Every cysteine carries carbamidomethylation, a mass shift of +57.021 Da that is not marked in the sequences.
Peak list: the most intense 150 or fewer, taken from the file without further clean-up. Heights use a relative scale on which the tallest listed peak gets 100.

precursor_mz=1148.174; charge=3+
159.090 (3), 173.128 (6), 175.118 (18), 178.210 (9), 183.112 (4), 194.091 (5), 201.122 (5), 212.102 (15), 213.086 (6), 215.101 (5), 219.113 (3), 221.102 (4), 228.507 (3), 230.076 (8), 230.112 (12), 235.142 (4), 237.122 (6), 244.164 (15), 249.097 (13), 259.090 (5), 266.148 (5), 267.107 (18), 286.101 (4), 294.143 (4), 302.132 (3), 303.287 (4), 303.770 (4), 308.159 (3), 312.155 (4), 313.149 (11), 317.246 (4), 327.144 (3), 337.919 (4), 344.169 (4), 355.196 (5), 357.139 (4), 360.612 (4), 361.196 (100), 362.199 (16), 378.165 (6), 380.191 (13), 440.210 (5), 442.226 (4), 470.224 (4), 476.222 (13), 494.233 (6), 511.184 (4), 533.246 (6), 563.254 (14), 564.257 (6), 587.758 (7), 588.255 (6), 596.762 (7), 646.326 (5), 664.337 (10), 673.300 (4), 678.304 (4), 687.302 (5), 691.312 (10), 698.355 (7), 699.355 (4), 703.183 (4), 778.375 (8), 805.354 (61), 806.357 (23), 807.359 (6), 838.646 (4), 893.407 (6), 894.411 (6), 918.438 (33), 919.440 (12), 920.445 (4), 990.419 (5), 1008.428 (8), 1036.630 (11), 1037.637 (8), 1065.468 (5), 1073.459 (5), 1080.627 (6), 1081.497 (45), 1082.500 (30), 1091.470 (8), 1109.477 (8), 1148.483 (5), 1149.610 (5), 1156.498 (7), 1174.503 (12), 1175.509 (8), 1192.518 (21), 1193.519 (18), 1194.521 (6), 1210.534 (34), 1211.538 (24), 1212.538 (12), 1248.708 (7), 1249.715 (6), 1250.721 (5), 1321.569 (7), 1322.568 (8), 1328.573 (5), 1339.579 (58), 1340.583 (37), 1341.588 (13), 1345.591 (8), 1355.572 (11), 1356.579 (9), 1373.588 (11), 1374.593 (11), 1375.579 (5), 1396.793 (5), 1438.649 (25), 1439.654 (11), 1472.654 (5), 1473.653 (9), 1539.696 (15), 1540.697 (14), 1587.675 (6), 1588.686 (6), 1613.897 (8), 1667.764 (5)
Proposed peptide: EHINGLNDDTTYVDSTQTVEEYINQSDWR (secure, 99%)
Calculated mass: 3441.5233 Da; Explained intensity: 78%; Bond coverage: 24 of 28; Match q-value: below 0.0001; From protein: Anaerobic ribonucleoside-triphosphate reductase (Fjoh_4058, A5FCK4); Location: 90-118; Species: Flavobacterium johnsoniae
Peak annotations: 159.090: imm. W; 173.128: internal-TV-28; 175.118: y1; 183.112: internal-TV-18; 201.122: internal-TV; 212.102: internal-TQ-18; 215.101: internal-VD; 230.076: internal-ND; 230.112: internal-TQ; 249.097: b2-18; 259.090: internal-EE; 267.107: b2; 302.132: internal-VDS; 344.169: y2-17; 361.196: y2; 362.199: y2 M+1; 378.165: internal-YVD; 380.191: b3; 476.222: y3; 494.233: b4; 533.246: b5-18; 563.254: y4; 564.257: y4 M+1; 596.762: b11-18(2+); 646.326: b6-18; 664.337: b6; 673.300: y5-18; 687.302: b12(2+); 691.312: y5; 778.375: b7; 805.354: y6; 806.357: y6 M+1; 807.359: y6 M+2; 893.407: b8; 894.411: b8 M+1; 918.438: y7; 919.440: y7 M+1; 920.445: y7 M+2; 990.419: b9-18; 1008.428: b9; 1081.497: y8; 1082.500: y8 M+1; 1091.470: b10-18; 1109.477: b10; 1192.518: b11-18; 1193.519: b11-18 M+1; 1194.521: b11-18 M+2; 1210.534: b11; 1211.538: b11 M+1; 1212.538: b11 M+2; 1321.569: y10-18; 1322.568: y10-17; 1339.579: y10; 1340.583: y10 M+1; 1341.588: y10 M+2; 1345.591: a12; 1355.572: b12-18; 1356.579: b12-18 M+1; 1373.588: b12; 1374.593: b12 M+1; 1438.649: y11; 1439.654: y11 M+1; 1472.654: b13; 1473.653: b13 M+1; 1539.696: y12; 1540.697: y12 M+1; 1587.675: b14; 1588.686: b14 M+1; 1667.764: y13

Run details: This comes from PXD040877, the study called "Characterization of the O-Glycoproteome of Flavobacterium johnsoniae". The analysed material came from Flavobacterium johnsoniae UW101. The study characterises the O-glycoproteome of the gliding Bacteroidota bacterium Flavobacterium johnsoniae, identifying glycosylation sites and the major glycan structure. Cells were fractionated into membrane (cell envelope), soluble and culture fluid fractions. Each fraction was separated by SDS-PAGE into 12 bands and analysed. The proteins had been digested by trypsin. Instrument = Orbitrap Fusion Lumos.